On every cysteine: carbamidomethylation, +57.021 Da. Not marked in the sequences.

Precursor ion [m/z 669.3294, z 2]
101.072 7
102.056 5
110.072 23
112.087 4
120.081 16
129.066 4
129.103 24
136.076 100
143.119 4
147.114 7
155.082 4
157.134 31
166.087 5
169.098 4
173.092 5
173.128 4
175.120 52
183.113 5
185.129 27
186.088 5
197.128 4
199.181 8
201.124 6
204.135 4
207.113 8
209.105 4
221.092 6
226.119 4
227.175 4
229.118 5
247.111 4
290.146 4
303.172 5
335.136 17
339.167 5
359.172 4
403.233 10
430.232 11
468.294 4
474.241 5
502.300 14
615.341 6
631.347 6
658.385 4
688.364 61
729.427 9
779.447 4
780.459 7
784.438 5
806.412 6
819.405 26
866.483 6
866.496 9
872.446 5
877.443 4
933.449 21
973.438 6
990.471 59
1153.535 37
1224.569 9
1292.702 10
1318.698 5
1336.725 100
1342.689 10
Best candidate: LAYGNMGEVLDR
Certainty: 0.99
Modified residues: none
Theoretical neutral mass: 1336.6445 Da
Error: -0.2 ppm
Matched intensity: 57%
Bond coverage: 11 of 11
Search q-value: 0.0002
Organism: Streptomyces rimosus
Annotated peaks:
101.072 7 none
102.056 5 imm E
110.072 23 none
112.087 4 imm R-NH3
120.081 16 none
129.066 4 none
129.103 24 none
136.076 100 imm Y
143.119 4 none
147.114 7 none
155.082 4 none
157.134 31 a2
166.087 5 none
169.098 4 none
173.092 5 none
173.128 4 none
175.120 52 y1
183.113 5 none
185.129 27 b2
186.088 5 none
197.128 4 none
199.181 8 none
201.124 6 int EV-CO
204.135 4 none
207.113 8 none
209.105 4 none
221.092 6 int YG
226.119 4 none
227.175 4 none
229.118 5 int EV
247.111 4 none
290.146 4 y2
303.172 5 none
335.136 17 int YGN
339.167 5 none
359.172 4 none
403.233 10 y3
430.232 11 none
468.294 4 none
474.241 5 none
502.300 14 y4
615.341 6 none
631.347 6 y5
658.385 4 none
688.364 61 y6
729.427 9 none
779.447 4 none
780.459 7 none
784.438 5 none
806.412 6 none
819.405 26 y7
866.483 6 none
866.496 9 none
872.446 5 none
877.443 4 none
933.449 21 y8
973.438 6 y9-NH3
990.471 59 y9
1153.535 37 y10
1224.569 9 y11
1292.702 10 none
1318.698 5 none
1336.725 100 none
1342.689 10 none

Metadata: Sample origin: Streptomyces rimosus subsp. rimosus. Recorded for this sample: material: cells. For digestion, trypsin was used. Tandem mass spectra were obtained on Q Exactive HF. Charge deconvolution was applied to those fragments whose charge was readable.